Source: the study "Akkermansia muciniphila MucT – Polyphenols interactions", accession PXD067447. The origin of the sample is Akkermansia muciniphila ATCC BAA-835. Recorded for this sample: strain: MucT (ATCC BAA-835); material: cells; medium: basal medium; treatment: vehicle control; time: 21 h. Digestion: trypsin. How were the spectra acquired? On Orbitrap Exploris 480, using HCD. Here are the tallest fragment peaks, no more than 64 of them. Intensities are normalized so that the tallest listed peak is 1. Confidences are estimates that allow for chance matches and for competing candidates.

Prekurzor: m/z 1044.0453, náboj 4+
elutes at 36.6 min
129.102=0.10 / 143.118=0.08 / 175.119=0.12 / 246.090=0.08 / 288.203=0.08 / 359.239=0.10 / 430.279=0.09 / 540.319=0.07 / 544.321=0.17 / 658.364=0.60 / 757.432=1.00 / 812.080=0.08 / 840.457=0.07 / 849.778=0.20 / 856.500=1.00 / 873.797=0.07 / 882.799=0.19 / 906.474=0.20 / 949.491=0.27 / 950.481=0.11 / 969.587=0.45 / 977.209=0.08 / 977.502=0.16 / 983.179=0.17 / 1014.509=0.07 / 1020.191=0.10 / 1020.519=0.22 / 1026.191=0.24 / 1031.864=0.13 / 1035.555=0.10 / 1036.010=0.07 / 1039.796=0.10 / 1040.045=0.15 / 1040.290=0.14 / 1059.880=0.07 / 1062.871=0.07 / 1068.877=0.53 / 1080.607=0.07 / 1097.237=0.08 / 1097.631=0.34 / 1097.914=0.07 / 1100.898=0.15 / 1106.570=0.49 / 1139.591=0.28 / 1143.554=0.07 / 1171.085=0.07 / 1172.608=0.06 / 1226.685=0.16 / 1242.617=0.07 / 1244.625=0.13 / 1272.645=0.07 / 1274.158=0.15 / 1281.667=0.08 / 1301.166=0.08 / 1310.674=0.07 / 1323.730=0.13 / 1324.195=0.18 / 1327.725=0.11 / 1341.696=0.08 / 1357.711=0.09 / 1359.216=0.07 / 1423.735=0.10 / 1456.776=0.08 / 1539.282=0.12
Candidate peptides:
* GLEEESKQLEVVKQAEQGKHDAIVAETEQLVVNNAALR: probable, 90%
Mods: none
Mass error: -4.6 ppm
Explained intensity: 74%
Bonds covered: 20 of 37
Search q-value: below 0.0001
Source protein: Uncharacterized protein (Amuc_1229, B2URG9)
Location: 127-164
Precursor neutral mass: 4172.152 Da
Labelled peaks:
  175.119 y1
  288.203 y2
  359.239 y3
  430.279 y4
  544.321 y5
  658.364 y6
  757.432 y7
  856.500 y8
  969.587 y9
  1097.631 y10
  1226.685 y11
  1327.725 y12
  1456.776 y13
  1014.509 b9
  1143.554 b10
  1242.617 b11
  1341.696 b12
  812.080 b22+++
  1274.158 b23++
  849.778 b23+++
  882.799 b24+++
  1359.216 b25++
  906.474 b25+++
  1423.735 b26++
  949.491 b26+++
  983.179 b27+++
  1026.191 b28+++
  1068.877 b29+++
  1106.570 b30+++
  1139.591 b31+++
  1172.608 b32+++
  1080.607 y10-NH3
  143.118 a2
  1039.796 precursor-NH3++++
  1040.045 precursor-NH3++++ 13C
  1040.290 precursor-NH3++++ 13C2